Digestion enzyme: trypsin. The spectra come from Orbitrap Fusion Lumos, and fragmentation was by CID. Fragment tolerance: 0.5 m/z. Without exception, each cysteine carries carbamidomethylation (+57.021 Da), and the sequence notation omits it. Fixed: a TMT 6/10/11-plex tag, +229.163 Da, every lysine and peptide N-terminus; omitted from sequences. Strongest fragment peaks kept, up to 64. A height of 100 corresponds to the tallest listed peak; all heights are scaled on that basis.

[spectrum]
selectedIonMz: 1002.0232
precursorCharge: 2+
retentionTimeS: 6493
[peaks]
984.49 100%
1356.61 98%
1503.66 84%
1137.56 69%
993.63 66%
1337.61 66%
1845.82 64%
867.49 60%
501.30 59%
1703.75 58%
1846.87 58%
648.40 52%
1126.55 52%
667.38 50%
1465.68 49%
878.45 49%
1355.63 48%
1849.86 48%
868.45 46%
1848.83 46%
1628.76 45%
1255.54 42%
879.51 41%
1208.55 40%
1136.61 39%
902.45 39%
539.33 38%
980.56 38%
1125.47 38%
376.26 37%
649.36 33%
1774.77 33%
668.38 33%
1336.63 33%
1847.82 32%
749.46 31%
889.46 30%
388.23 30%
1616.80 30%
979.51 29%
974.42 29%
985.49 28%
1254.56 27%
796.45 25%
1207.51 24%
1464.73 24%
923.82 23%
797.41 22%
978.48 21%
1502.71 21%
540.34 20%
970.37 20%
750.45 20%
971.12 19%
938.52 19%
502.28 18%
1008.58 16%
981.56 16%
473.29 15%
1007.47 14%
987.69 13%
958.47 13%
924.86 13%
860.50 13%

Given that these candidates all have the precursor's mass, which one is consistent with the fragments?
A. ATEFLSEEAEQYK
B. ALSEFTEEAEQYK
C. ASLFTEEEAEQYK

It's C: ASLFTEEEAEQYK. The b and y ion matches total 12 for A, 14 for B and 19 for C.

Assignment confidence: secure, 99%
Labelled peaks:
m/z 376.26: y1
m/z 388.23: b2
m/z 473.29: a3
m/z 501.30: b3
m/z 502.28: b3 iso1
m/z 539.33: y2
m/z 648.40: b4
m/z 667.38: y3
m/z 749.46: b5
m/z 750.45: b5 iso1
m/z 796.45: y4
m/z 860.50: b6-H2O
m/z 867.49: y5
m/z 878.45: b6
m/z 978.48: y6-H2O
m/z 979.51: y6-NH3 or a7
m/z 1007.47: b7
m/z 1125.47: y7
m/z 1136.61: b8
m/z 1207.51: b9
m/z 1254.56: y8
m/z 1336.63: b10
m/z 1355.63: y9
m/z 1464.73: b11
m/z 1502.71: y10